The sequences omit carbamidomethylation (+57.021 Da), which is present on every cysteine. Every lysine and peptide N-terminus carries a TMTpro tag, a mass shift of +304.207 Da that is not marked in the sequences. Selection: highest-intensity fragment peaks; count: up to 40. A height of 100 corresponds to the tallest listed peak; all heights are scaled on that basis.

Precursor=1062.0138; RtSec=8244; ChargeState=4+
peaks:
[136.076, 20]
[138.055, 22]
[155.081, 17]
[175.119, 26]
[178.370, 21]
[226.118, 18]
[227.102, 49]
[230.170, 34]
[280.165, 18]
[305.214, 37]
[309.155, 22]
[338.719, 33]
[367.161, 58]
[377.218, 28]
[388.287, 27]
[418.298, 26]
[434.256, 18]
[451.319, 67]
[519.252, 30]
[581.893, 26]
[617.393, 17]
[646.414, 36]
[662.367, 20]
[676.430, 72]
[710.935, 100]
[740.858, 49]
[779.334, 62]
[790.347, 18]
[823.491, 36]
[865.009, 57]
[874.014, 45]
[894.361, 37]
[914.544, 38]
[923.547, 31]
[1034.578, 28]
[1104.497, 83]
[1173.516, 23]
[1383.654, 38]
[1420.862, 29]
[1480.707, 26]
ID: LQALKEEPQTVPEMPGET[+79.9663]PPLS[+79.9663]PIDMESQER (confidence 0.85); else LQALKEEPQT[+79.9663]VPEMPGETPPLS[+79.9663]PIDMESQER (confidence 0.15)
Chemical formula: C165[13C]14H294N40[15N]4O65P2S2
Calculated monoisotopic mass: 4244.0320 Da
Share of listed intensity explained: 65%
Bond coverage: 13 of 30
Measured neutral mass: 4244.026 Da
Order not shown by the fragments: Q2-A3, L4-K5, P8-Q9, P12-S22, P23-I24, M26-E27, S28-E30
Interpreted peaks, taking the likeliest candidate: 155.081 = int. PG; 175.119 = y1; 226.118 = int. PQ; 227.102 = int. EP; 305.214 = intact tag; 418.298 = b1; 519.252 = y4; 581.893 = b5(2+); 617.393 = b3; 646.414 = b6(2+); 710.935 = b7(2+); 740.858 = y13-H3PO4(2+); 779.334 = y6; 823.491 = b9(2+); 865.009 = b10-H2O(2+); 874.014 = b10(2+); 894.361 = y7; 914.544 = b11-H2O(2+); 923.547 = b11(2+); 1104.497 = y9; 1173.516 = y10-H3PO4; 1383.654 = y12-H3PO4; 1420.862 = b7; 1480.707 = y13-H3PO4

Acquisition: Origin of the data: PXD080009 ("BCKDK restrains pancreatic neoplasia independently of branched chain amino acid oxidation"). The sample was sourced from Mus musculus. The sample: material: pancreas tissue; extract: phosphopeptide enrichment (Fe-NTA). The protease used was trypsin. MS/MS on Orbitrap Fusion Lumos, fragmentation by HCD.